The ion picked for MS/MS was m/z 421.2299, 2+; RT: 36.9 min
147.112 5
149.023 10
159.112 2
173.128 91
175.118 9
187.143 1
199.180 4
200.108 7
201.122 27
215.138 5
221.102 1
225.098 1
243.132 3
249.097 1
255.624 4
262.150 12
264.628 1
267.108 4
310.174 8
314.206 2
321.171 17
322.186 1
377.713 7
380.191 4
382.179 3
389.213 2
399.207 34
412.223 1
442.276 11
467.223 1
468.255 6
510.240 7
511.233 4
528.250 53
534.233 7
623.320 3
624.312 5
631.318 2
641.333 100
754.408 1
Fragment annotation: 175.118 y1 +R; 262.150 y2 +S; 399.207 y3 +H; 528.250 y4 +E; 264.628 y4++; 641.333 y5 +L; 321.171 y5++; 377.713 y6++ +L; 201.122 b2 +SL; 314.206 b3 +L; 382.179 y3-NH3; 510.240 y4-H2O; 255.624 y4-H2O++; 623.320 y5-H2O; 624.312 y5-NH3; 173.128 a2; 412.223 precursor-H2O++; 215.138 int. LE-CO; 225.098 int. HS; 243.132 int. LE; 249.097 int. EH-H2O; 267.108 int. EH; 380.191 int. LEH; 467.223 int. LEHS
Candidate sequences:
  SLLEHSR (prob. 99%)
Modifications: none
Calculated monoisotopic mass: 840.4454 Da
Precursor error: -0.1 ppm
Bond coverage: 6 of 6
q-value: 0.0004
Taxon: Rattus norvegicus

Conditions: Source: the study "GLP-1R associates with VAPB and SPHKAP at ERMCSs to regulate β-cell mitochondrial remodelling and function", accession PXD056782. The sample material stems from Rattus norvegicus. The proteins underwent trypsin digestion. Precursors were fragmented using HCD; instrument: Q Exactive.